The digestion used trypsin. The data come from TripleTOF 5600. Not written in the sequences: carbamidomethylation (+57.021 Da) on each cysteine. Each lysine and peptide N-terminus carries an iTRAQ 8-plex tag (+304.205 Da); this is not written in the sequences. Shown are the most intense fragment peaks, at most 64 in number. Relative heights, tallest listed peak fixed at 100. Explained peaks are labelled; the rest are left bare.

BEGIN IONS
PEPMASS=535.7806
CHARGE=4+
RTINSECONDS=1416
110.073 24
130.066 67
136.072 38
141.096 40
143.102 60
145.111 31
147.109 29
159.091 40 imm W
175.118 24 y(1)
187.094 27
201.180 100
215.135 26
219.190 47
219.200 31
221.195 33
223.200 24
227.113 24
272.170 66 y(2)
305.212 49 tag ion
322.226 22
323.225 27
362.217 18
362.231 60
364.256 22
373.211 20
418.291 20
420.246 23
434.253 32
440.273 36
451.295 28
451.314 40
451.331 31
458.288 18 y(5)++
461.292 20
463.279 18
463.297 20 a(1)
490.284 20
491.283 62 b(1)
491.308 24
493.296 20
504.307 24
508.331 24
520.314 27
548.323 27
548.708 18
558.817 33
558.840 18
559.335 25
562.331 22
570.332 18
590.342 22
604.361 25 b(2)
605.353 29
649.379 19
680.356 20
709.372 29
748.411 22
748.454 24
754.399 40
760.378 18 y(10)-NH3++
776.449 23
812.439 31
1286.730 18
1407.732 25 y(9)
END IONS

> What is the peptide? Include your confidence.
WIEFDDDNPKPR, secure, 99%

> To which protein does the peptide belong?
USP domain-containing protein (Ahy_B09g095109, A0A444XD42), residues 1824 to 1835; number of other genes with the same peptide: 2.

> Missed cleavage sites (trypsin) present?
Count: 0.